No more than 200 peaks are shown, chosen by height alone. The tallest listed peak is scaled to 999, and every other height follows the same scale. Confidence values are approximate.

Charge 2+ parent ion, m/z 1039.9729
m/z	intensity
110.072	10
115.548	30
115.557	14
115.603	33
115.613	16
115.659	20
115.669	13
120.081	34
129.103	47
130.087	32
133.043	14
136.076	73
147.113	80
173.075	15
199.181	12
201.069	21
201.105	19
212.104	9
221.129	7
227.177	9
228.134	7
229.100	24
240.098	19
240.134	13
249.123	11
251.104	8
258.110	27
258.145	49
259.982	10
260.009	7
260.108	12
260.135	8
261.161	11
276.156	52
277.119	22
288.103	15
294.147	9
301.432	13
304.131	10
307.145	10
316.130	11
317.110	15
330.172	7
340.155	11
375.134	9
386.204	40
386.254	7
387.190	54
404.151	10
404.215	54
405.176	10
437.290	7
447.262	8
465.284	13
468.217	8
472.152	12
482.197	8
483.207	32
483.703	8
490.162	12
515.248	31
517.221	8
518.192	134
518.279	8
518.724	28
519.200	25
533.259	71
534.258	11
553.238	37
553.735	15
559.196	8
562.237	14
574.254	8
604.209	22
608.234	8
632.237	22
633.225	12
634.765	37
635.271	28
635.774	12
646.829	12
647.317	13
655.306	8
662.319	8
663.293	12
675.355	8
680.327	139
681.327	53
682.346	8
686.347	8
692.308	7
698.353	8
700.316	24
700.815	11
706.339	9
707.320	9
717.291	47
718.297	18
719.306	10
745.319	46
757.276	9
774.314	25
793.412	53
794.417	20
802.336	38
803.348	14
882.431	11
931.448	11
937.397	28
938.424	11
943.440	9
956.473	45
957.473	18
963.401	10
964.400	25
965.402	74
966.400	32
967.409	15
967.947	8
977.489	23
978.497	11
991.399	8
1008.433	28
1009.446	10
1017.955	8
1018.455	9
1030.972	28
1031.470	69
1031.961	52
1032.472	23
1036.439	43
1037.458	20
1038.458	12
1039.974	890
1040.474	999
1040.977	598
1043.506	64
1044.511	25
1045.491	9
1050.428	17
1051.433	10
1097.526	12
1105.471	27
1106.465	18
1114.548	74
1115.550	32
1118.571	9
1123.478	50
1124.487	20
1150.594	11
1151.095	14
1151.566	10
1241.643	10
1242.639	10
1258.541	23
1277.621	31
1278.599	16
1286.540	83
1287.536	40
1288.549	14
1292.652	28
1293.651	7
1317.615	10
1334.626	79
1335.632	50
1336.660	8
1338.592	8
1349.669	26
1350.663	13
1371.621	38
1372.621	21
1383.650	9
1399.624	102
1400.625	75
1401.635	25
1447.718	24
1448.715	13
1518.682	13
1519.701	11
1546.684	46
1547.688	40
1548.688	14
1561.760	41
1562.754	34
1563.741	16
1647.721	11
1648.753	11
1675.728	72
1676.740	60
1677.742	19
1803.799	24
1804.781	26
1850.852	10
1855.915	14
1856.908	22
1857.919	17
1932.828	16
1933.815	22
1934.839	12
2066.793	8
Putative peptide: M[Oxidation]VS[Dehydrated]SDNLGYASYIFEQEK
Probability correct: 0.35
Next best: M[Oxidation]VSSD[Dehydrated]NLGYASYIFEQEK - 0.25; M[Oxidation]VSS[Dehydrated]DNLGYASYIFEQEK - 0.20
The fragments leave the site open.
Interpreted peaks under the best match:
immonium F 120.081
y1-H2O 129.103
y1-NH3 130.087
immonium Y 136.076
y1 147.113
internal NL 228.134
b2-H2O 229.100
internal EQ-H2O 240.098
internal FE-CO 249.123
internal SY 251.104
internal EQ 258.110
y2-H2O 258.145
internal IF 261.161
y2 276.156
internal FE 277.119
b3 316.130
internal SDN 317.110
y3-H2O 386.204
y3-NH3 387.190
y3 404.215
internal FEQ 405.176
y4-H2O 515.248
b5 518.192
b5 isotope 519.200
y4 533.259
y4 isotope 534.258
b6 632.237
y5-H2O 662.319
y5-NH3 663.293
y5 680.327
y5 isotope 681.327
b7 745.319
y6 793.412
y6 isotope 794.417
b8 802.336
y7 956.473
y7 isotope 957.473
b9 965.402
b9 isotope 966.400
b9 2nd isotope 967.409
prec-H2O²⁺ 1030.972
prec-NH3²⁺ 1031.470
b10 1036.439
prec²⁺ 1039.974
prec²⁺ isotope 1040.474
prec²⁺ 2nd isotope 1040.977
y8 1043.506
y8 isotope 1044.511
y9-NH3 1097.526
b11-H2O 1105.471
b11-H2O isotope 1106.465
y9 1114.548
y9 isotope 1115.550
b11 1123.478
b11 isotope 1124.487
a12 1258.541
y10 1277.621
b12 1286.540
b12 isotope 1287.536
b12 2nd isotope 1288.549
y11-NH3 1317.615
y11 1334.626
b13-CH4SO 1335.632
a13 1371.621
a13 isotope 1372.621
b13 1399.624
b13 isotope 1400.625
b13 2nd isotope 1401.635
y12 1447.718
y12 isotope 1448.715
b14 1546.684
b14 isotope 1547.688
b14 2nd isotope 1548.688
y13 1561.760
y13 isotope 1562.754
b15 1675.728
b15 isotope 1676.740
b15 2nd isotope 1677.742
b16 1803.799
b17 1932.828

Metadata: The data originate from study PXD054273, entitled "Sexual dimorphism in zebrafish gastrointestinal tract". Sample organism: Danio rerio. The sample: material: gastrointestinal tract. Protease for the digest: trypsin. Acquired on Q Exactive HF with HCD.